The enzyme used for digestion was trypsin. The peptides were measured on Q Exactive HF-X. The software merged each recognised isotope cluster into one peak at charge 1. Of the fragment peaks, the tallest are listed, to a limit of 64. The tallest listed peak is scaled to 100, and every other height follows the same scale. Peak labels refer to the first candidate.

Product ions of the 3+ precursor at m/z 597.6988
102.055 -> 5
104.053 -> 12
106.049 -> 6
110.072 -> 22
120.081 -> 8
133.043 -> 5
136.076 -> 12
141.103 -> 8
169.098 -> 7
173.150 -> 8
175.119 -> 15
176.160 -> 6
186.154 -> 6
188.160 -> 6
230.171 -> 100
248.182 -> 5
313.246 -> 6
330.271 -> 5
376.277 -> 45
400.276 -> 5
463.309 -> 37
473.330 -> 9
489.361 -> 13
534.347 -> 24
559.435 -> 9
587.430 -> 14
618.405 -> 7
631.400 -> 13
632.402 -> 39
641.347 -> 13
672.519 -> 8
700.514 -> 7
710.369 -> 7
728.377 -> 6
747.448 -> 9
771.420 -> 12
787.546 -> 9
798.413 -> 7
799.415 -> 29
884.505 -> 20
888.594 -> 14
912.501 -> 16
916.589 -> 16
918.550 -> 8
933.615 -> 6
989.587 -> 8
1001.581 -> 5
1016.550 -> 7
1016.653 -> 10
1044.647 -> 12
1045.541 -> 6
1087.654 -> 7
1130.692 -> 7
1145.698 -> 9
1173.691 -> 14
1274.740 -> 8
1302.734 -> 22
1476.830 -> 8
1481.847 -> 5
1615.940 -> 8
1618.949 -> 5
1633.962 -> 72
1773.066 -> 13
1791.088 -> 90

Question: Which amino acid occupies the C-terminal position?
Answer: Lysine, i.e. K.

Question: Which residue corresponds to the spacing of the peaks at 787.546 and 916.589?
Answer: Gap 129.043: glutamate (E), residue mass 129.043.

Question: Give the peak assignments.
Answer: 376.277 y1, 489.361 y2, 618.405 y3, 747.448 y4, 587.430 b1, 700.514 b2, 787.546 b3, 916.589 b4, 1044.647 b5, 1173.691 b6, 1302.734 b7, 559.435 a1, 672.519 a2, 888.594 a4, 1016.653 a5, 1145.698 a6, 1274.740 a7, 1791.088 parent, 102.055 imm E, 230.171 whole tag

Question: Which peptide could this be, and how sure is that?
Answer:
1) [TMT6plex]-K[TMT6plex]LSEQEELK[TMT6plex]: 0.99

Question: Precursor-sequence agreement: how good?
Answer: The calculated m/z comes out at 597.6992, for an error of -0.7 ppm.

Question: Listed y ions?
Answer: y1, y2, y3 and y4.

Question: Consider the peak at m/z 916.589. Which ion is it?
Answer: The ion observed at m/z 916.589 is b4. It represents the first 4 residues (KLSE), charge 1+.

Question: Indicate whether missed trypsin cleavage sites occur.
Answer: Yes; the enzyme missed 1, after K1.